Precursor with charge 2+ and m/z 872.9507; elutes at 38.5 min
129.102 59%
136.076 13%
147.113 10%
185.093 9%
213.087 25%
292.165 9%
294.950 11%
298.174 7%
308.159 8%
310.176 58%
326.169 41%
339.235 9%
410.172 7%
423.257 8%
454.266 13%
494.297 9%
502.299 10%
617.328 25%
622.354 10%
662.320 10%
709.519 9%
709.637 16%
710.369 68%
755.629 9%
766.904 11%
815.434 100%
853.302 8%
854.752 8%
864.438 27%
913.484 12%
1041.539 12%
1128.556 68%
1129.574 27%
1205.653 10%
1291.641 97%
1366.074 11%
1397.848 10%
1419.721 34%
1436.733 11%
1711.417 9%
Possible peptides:
1. DPIKYSQYQQAIYK 0.99
PTMs: none
Bonds covered: 12 of 13
Protein: Protein arginine N-methyltransferase 5 (PRMT5, O14744)
Residues: 330-343
Measured neutral mass: 1743.887 Da
Stretches of unproven order: Y8-Q9
Assigned peaks: 147.113 y1 +K, 310.176 y2 +Y, 423.257 y3 +I, 494.297 y4 +A, 622.354 y5 +Q, 913.484 y7 +YQ, 1041.539 y8 +Q, 1128.556 y9 +S, 1291.641 y10 +Y, 1419.721 y11 +K, 710.369 y11^2+, 766.904 y12^2+ +I, 815.434 y13^2+ +P, 213.087 b2 +DP, 326.169 b3 +I, 454.266 b4 +K, 617.328 b5 +Y, 129.102 y1-18, 292.165 y2-18, 308.159 b3-18, 185.093 a2, 298.174 a3, 864.438 parent-17^2+, 502.299 int. PIKY, 136.076 immonium Y

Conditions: Source species: Homo sapiens. Protein cleavage by trypsin. Frag. method: HCD.